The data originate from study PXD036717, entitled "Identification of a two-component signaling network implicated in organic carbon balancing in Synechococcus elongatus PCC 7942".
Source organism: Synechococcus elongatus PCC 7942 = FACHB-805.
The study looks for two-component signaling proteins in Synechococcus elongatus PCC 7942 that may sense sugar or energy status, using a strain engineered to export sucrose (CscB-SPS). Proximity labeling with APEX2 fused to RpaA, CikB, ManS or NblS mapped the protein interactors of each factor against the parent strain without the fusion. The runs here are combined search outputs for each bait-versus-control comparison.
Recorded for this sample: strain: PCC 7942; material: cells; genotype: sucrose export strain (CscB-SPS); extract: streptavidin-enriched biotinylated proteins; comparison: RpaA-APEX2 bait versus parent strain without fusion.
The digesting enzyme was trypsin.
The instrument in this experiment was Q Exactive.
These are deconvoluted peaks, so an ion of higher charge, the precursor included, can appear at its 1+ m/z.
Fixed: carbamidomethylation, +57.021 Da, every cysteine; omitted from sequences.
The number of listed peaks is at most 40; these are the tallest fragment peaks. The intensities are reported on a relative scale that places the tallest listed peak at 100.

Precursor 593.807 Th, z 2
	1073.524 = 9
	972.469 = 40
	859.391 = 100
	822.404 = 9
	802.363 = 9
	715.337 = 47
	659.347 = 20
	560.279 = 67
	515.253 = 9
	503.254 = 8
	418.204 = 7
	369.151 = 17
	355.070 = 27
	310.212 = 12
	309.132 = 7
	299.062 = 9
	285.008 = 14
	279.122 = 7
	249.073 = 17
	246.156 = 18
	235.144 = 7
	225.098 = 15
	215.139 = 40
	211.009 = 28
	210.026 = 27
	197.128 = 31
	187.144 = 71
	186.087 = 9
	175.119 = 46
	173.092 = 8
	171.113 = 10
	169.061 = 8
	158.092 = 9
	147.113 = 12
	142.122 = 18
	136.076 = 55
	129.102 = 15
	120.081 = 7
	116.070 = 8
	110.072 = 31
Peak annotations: 175.119 = y1 +R, 418.204 = y3 +NE, 715.337 = y6 +PAE, 802.363 = y7 +S, 859.391 = y8 +G, 972.469 = y9 +I, 1073.524 = y10 +T, 215.139 = b2 +IT, 158.092 = y1-NH3, 197.128 = b2-H2O, 310.212 = b3-H2O, 187.144 = a2, 171.113 = internal IG
ID: ITIGSPAENER, probability 0.99
Modifications: none
Chemical formula: C49H83N15O19
Monoisotopic mass: 1185.5990 Da
Bonds covered: 7 of 10
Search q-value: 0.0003
Residues the ladder does not order: P6-E8, N9-E10